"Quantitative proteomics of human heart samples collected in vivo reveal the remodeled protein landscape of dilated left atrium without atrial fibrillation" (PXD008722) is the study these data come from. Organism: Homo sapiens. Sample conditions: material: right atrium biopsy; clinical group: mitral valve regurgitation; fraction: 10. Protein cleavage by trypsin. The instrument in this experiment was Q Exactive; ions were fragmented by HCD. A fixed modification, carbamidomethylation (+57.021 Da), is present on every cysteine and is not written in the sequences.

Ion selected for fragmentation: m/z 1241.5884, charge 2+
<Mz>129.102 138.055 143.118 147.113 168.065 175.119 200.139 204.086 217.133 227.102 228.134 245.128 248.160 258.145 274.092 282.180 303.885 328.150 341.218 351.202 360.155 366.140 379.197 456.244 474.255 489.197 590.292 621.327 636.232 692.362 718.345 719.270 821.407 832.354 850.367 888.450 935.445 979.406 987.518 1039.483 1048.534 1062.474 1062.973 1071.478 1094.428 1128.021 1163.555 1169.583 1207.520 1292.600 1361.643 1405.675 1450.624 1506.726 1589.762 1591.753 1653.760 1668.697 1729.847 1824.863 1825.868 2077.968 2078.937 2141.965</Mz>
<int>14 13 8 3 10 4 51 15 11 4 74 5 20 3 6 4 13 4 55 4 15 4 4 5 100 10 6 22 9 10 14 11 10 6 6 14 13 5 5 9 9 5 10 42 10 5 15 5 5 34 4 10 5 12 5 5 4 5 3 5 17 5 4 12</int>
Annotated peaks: y1-H2O = 129.102, y1 = 147.113, a2 = 200.139, int PF-CO = 217.133, int PE = 227.102, b2 = 228.134, int PF = 245.128, y2 = 248.160, int PET = 328.150, b3 = 341.218, int PFD = 360.155, y4-H2O = 456.244, y4 = 474.255, int PFDQ[+0.9840] = 489.197, y5 = 621.327, int PFDQ[+0.9840]M[+15.9949] = 636.232, y6 = 692.362, y7 = 821.407, y8 = 935.445, y18-CH4SO++ = 1039.483, y9 = 1048.534, y18-H2O++ = 1062.474, y18-NH3++ = 1062.973, y18++ = 1071.478, y19++ = 1128.021, y10 = 1163.555, y11 = 1292.600, y12 = 1405.675, y13 = 1506.726, y14-CH4SO = 1589.762, y14 = 1653.760, y18-CH4SO = 2077.968, y18 = 2141.965
Proposed peptide: NLIPFDQ[+0.9840]M[+15.9949]TIEDLNEAFPETK - 0.95
Modified residues: deamidation on Q7 and oxidation on M8
Chemical formula: C110H168N24O39S
Calculated mass: 2481.1621 Da
Precursor error: +0.0 ppm
Intensity explained: 73%
Source protein: ATP synthase peripheral stalk subunit d, mitochondrial (ATP5PD, O75947)
Residues: 124-144
Protein's organism: Homo sapiens
Observed mass: 2481.162 Da